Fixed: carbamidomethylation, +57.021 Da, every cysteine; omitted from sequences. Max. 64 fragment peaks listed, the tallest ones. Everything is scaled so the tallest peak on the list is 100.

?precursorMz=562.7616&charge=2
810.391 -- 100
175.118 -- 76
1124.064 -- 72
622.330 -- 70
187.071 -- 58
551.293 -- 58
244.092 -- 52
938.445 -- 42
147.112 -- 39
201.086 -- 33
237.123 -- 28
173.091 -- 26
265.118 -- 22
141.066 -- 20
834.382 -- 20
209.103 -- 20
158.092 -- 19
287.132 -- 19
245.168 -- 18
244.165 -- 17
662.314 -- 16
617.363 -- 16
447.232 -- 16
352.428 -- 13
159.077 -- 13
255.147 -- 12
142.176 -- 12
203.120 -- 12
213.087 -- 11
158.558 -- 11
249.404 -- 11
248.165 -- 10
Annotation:
175.118	y1
551.293	y5
622.330	y6
810.391	y8
938.445	y10
187.071	b2
244.092	b3
158.092	y1-NH3
159.077	a2
Interpretation: GEGAGMAAYAAR (prob. 99%)
PTMs: none | Molecular formula: C46H73N15O16S | Precursor error: +0.5 ppm | Backbone bonds with an ion: 6 of 11 | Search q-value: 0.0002 | Source protein: NF-kappa-B-activating protein C-terminal domain-containing protein (let-504, Q966L6) | Location: 408-419 | Protein's organism: Caenorhabditis elegans | Precursor neutral mass: 1123.509 Da | Residues whose order the peaks leave open: G1-E2, G5-M6, A8-A11

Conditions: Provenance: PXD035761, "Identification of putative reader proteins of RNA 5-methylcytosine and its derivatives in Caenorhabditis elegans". Organism(s): Caenorhabditis elegans. Conditions of this sample: material: whole worm lysate, RNA bait pulldown; time: gravid adult; medium: NGM plates with E. coli HB101. For digestion, trypsin was used. The instrument in this experiment was Q Exactive. Multiply charged fragments may be listed at their singly charged m/z, since the data were charge-deconvoluted.